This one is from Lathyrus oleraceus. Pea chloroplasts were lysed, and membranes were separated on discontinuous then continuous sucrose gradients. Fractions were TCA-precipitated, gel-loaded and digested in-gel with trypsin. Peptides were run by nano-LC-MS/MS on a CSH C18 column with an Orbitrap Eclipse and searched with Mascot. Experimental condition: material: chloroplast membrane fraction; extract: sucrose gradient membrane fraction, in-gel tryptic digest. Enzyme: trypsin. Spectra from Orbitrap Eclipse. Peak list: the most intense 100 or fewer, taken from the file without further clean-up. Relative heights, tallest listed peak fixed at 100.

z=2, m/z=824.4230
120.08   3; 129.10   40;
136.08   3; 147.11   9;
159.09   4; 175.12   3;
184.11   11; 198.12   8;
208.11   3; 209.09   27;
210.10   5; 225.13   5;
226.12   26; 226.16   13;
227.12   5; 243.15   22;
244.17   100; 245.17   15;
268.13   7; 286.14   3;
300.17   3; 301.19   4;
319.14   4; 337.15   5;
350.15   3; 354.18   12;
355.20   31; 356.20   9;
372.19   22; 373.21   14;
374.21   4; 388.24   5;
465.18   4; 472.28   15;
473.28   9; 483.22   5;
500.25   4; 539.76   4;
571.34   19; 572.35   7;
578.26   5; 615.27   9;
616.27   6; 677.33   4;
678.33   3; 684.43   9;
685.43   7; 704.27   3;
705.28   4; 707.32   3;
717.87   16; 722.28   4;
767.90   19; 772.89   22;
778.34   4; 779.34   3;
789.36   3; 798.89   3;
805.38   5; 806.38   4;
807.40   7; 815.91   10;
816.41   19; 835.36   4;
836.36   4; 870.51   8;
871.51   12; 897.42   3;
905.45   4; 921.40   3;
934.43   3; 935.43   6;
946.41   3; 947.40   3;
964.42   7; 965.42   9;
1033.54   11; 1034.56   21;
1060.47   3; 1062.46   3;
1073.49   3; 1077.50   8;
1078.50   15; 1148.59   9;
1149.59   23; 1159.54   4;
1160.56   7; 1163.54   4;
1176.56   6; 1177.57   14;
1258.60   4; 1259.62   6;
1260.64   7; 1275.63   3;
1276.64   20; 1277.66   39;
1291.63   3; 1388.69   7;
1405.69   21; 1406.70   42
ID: NKEQDYWLVVEPK
How sure: secure
Not ruled out: n/a
Mods: none; Calculated monoisotopic mass: 1646.8304 Da; Error: +0.6 ppm; Protein: Uncharacterized protein (KIW84_054176, A0A9D5AHZ8); Organism: Pisum sativum; Observed mass: 1646.831 Da; Residues whose order the peaks leave open: N1-K2
Explained peaks:
* 129.10 = y1-H2O
* 136.08 = Imm-Y
* 147.11 = y1
* 159.09 = Imm-W
* 225.13 = b2-H2O
* 226.12 = b2-NH3
* 226.16 = y2-H2O
* 227.12 = b2-NH3 13C
* 243.15 = b2
* 244.17 = y2
* 245.17 = y2 13C
* 300.17 = internal-WL
* 350.15 = internal-YW
* 354.18 = b3-H2O
* 355.20 = y3-H2O
* 356.20 = y3-H2O 13C
* 372.19 = b3
* 373.21 = y3
* 374.21 = y3 13C
* 465.18 = internal-DYW
* 472.28 = y4
* 473.28 = y4 13C
* 483.22 = b4-NH3
* 500.25 = b4
* 571.34 = y5
* 572.35 = y5 13C
* 578.26 = internal-DYWL
* 615.27 = b5
* 616.27 = b5 13C
* 684.43 = y6
* 685.43 = y6 13C
* 778.34 = b6
* 815.91 = prec-NH3++
* 816.41 = prec-NH3++ 13C
* 870.51 = y7
* 946.41 = b7-H2O
* 947.40 = b7-NH3
* 964.42 = b7
* 1060.47 = b8-NH3
* 1077.50 = b8
* 1148.59 = y9
* 1159.54 = b9-NH3
* 1176.56 = b9
* 1258.60 = b10-NH3
* 1259.62 = y10-NH3
* 1275.63 = b10
* 1276.64 = y10
* 1388.69 = y11-NH3
* 1405.69 = y11